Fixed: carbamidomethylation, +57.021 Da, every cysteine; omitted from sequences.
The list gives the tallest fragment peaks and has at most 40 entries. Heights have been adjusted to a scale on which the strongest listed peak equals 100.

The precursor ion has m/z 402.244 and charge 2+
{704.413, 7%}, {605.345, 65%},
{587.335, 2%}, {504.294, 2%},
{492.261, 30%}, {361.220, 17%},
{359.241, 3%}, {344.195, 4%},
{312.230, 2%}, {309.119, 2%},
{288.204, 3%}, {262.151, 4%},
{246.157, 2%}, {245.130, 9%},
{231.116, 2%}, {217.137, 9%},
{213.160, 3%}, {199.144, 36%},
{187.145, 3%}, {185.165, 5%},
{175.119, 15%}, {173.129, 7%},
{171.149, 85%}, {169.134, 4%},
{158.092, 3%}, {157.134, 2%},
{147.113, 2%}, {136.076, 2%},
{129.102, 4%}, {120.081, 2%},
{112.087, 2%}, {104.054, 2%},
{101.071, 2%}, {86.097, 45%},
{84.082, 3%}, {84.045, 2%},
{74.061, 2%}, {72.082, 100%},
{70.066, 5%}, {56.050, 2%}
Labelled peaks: 175.119 -> y1+; 262.151 -> y2+; 361.220 -> y3+; 492.261 -> y4+; 605.345 -> y5+; 704.413 -> y6+; 199.144 -> b2+; 312.230 -> b3+; 158.092 -> y1-NH3+; 344.195 -> y3-NH3+; 587.335 -> y5-H2O+; 171.149 -> a2+; 185.165 -> int(VI-CO); 213.160 -> int(VI); 217.137 -> int(IM-CO); 231.116 -> int(MV); 245.130 -> int(IM); 72.082 -> Imm-V; 86.097 -> Imm-L/I; 104.054 -> Imm-M; 112.087 -> Imm-R-NH3
ID: VVIMVSR
How sure: almost certain
Mods: none; Elemental formula: C35H66N10O9S; Calculated monoisotopic mass: 802.4735 Da; Protein: Formyltetrahydrofolate deformylase (purU, A1B5A6); Position in protein: 88-94; Precursor neutral mass: 802.473 Da; Residues whose order the peaks leave open: none

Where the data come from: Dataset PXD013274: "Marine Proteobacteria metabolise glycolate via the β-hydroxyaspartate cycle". Sample organism: Paracoccus denitrificans PD1222. Sample conditions: strain: PD1222; material: cells; time: mid-exponential phase; extract: SDS lysate, tryptic peptides (SP3). Proteins were cut into peptides with trypsin. Mass spectrometer: Q Exactive.